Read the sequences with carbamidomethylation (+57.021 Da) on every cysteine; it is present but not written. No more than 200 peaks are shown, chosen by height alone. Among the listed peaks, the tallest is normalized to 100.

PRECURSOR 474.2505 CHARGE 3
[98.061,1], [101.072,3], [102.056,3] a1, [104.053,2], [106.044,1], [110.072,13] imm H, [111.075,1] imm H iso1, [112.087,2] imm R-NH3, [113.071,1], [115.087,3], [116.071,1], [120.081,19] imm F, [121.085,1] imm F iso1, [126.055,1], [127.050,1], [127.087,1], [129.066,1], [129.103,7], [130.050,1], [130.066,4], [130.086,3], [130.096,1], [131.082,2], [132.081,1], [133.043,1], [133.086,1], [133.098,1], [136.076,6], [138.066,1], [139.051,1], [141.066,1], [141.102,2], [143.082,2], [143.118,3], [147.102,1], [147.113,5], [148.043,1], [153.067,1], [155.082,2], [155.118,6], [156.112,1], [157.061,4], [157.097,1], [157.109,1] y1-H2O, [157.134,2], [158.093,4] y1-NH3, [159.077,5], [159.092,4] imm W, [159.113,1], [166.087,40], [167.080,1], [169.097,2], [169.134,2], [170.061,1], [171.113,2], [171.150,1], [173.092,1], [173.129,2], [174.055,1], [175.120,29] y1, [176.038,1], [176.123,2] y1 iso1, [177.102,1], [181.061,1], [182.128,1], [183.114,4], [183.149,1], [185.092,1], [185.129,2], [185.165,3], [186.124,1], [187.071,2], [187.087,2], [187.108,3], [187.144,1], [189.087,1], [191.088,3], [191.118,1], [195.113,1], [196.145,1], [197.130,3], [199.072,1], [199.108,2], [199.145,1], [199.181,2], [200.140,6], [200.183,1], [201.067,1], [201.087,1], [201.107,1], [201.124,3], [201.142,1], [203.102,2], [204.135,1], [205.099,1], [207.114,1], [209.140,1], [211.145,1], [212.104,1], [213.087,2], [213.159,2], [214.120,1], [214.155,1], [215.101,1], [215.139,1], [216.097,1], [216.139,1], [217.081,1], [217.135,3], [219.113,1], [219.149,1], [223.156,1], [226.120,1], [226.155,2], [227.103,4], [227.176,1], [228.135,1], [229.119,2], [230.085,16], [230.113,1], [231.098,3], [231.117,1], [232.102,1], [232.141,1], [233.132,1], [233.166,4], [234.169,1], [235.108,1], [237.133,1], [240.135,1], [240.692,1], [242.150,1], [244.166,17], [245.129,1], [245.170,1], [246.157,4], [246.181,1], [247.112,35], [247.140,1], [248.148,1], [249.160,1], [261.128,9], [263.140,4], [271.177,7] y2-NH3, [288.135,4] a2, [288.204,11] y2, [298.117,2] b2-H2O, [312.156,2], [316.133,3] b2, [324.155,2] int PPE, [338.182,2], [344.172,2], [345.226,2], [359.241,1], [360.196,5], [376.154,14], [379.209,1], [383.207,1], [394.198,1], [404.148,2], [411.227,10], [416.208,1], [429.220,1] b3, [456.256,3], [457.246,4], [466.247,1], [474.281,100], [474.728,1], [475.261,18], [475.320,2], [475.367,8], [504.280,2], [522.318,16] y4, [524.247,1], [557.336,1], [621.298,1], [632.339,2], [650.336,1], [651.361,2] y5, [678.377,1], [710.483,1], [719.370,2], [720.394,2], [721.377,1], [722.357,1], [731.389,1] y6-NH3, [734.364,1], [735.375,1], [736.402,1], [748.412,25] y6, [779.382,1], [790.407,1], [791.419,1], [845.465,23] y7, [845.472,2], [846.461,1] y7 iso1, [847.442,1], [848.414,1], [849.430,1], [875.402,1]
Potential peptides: {"EWLFPPEPHLR": "confident"}
Elemental formula: C69H97N17O16
Monoisotopic mass: 1419.7299 Da
Precursor mass error: -0.2 ppm
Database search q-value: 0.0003
Protein match: Methylmalonyl-CoA mutase (scpA2, A0ABY3YYR0)
Protein positions: 200-210
Taxon: Streptomyces rimosus
Observed mass: 1419.730 Da
Order not shown by the fragments: E1-W2, P8-H9

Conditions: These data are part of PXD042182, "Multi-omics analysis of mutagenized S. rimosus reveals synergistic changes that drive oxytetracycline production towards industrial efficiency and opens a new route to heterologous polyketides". Origin (species): Streptomyces rimosus subsp. rimosus. Sample conditions: material: cells. Peptides were generated by digestion with trypsin. Instrument = Q Exactive HF. Where isotope peaks gave a fragment's charge, it was converted to its singly charged m/z.